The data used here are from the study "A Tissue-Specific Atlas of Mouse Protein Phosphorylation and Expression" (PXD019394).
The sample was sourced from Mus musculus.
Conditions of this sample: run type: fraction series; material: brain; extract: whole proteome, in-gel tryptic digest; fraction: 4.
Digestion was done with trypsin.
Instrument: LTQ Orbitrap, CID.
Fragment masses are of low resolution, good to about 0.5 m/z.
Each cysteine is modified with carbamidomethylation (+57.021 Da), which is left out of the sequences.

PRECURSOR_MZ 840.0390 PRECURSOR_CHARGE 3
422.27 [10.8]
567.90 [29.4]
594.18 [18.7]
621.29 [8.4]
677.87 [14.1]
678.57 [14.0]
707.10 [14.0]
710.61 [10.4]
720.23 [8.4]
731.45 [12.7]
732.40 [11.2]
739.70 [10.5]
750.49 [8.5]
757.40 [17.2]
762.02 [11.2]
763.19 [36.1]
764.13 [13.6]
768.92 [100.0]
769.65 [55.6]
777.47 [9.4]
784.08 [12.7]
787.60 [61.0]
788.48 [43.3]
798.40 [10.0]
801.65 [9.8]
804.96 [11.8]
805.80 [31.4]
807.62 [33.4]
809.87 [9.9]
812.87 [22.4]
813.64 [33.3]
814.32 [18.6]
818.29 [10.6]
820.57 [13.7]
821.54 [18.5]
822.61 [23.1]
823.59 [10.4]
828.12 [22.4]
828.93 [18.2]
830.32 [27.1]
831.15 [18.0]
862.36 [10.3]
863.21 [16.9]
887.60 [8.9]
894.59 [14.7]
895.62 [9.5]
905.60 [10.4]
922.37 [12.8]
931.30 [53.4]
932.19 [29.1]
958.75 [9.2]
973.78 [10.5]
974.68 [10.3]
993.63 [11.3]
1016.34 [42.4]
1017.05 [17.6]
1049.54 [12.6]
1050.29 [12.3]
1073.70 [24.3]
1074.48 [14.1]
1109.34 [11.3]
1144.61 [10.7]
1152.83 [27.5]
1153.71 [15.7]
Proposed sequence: VDSADGLHVVLYDCSVGHGDCSR (confidence 99%)
PTMs: only the fixed ones
Elemental formula: C103H160N32O38S2
Bond coverage: 13 of 22
Organism: Mus musculus
Measured neutral mass: 2517.095 Da
Order not shown by the fragments: V1-D2, G6-L7, Y12-D13, C14-G17, G19-D20, C21-R23
Annotated peaks: {"422.27": "y3+", "594.18": "y5+", "731.45": "y6+", "567.90": "y10++", "707.10": "y12++", "763.19": "y13++", "812.87": "y14++", "862.36": "y15++", "931.30": "y16++", "1016.34": "y18++", "1073.70": "y19++", "1109.34": "y20++", "1152.83": "y21++", "768.92": "y21+++", "993.63": "b10+", "894.59": "b17++ or b9+"}